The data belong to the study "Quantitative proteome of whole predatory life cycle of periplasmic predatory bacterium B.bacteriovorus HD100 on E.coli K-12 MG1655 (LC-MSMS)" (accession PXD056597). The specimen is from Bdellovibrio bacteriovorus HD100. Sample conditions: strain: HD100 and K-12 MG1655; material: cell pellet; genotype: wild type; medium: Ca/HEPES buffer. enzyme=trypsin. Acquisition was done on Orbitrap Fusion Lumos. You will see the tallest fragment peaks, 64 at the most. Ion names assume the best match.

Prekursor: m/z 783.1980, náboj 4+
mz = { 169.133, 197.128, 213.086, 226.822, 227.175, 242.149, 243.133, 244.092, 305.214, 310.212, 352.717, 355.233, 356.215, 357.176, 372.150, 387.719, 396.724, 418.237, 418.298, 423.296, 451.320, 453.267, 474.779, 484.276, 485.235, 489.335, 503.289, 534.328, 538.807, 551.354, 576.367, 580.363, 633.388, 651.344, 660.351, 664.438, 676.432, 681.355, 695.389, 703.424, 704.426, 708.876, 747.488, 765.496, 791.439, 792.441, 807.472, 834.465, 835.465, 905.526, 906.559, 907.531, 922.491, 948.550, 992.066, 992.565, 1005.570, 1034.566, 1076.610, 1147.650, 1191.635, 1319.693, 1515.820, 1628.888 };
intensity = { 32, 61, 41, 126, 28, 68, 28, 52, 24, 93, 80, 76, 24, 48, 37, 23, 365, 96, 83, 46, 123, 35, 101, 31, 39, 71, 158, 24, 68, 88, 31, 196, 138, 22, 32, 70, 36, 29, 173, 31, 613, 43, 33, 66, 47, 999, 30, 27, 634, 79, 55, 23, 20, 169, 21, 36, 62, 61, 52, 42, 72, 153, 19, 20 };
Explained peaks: {"PV-CO internal": 169.133, "PV internal": 197.128, "PD internal": 213.086, "IL internal": 227.175, "LQ internal": 242.149, "LE internal": 243.133, "DQ internal": 244.092, "tag ion": 305.214, "PVI internal": 310.212, "ILQ internal": 355.233, "LLE internal": 356.215, "LGAD internal": 357.176, "GADQ internal": 372.150, "y4-H2O++": 387.719, "y4++": 396.724, "b1": 418.298, "PVIL internal": 423.296, "y1": 451.320, "y5++": 453.267, "QLLE internal": 484.276, "b2": 489.335, "PVILQ internal": 551.354, "b3": 576.367, "y2": 580.363, "b4": 633.388, "PVILQL internal": 664.438, "a5": 676.432, "y3": 695.389, "b5": 704.426, "y4": 792.441, "a6": 807.472, "b6": 835.465, "y5": 905.526, "b7": 948.550, "b8": 1005.570, "y6": 1034.566, "b9": 1076.610, "y7": 1147.650, "b10": 1191.635, "b11": 1319.693, "b13": 1515.820, "b14": 1628.888}
Ranked matches:
1. (+304.21)-IASGAMLGADQPVILQLLEIPDEK(+304.21)	0.99
Formula: C128[13C]14H239N29[15N]4O42S
Theoretical neutral mass: 3128.7652 Da
Mass error: -0.7 ppm
Intensity explained: 81%
Protein: Malate dehydrogenase (mdh, P61973)
Location: 24-47